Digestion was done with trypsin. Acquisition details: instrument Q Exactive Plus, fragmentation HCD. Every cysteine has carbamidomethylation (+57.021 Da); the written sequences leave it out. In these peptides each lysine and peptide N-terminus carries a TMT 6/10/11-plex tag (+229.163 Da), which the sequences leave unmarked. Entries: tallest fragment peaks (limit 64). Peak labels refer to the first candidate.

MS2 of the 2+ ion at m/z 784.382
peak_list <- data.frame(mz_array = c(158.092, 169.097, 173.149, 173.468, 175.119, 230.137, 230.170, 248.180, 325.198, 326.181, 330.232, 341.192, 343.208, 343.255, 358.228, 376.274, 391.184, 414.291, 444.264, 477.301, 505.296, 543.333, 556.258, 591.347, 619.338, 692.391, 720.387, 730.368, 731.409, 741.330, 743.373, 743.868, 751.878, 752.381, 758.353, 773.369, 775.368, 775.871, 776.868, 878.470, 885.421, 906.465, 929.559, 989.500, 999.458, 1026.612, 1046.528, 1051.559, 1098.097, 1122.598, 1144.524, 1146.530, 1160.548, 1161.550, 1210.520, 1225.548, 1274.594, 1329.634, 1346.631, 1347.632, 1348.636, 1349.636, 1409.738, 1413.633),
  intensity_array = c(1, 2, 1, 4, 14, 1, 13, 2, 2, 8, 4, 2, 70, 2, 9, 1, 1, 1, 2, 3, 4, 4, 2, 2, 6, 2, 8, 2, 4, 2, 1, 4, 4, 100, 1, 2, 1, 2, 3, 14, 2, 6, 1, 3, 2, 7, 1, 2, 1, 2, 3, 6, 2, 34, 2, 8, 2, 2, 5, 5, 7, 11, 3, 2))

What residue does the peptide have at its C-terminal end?
Arginine, symbol R.

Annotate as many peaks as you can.
y1 +R	175.119
y3 +PA	343.208
y10	1210.520
b1 +Q	358.228
b2 +F	505.296
b3 +N	619.338
b4 +T	720.387
b5 +W	906.465
b8 +M(ox)GD	1225.548
y1-NH3	158.092
y3-H2O	325.198
y3-NH3	326.181
y8-CH4SO	885.421
y9-CH4SO	999.458
y10-CH4SO	1146.530
b6-CH4SO	989.500
b7-CH4SO	1046.528
b8-CH4SO	1161.550
b10-CH4SO	1329.634
a1	330.232
a2	477.301
a3	591.347
a4	692.391
a5	878.470
prec-CH4SO²⁺	752.381
prec-H2O²⁺	775.368
prec-NH3²⁺	775.871
tag ion	230.170

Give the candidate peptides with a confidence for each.
QFNTWM(ox)GDPAR
Confidence in the match: 90%

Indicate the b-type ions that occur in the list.
b1, b2, b3, b4, b5 and b8.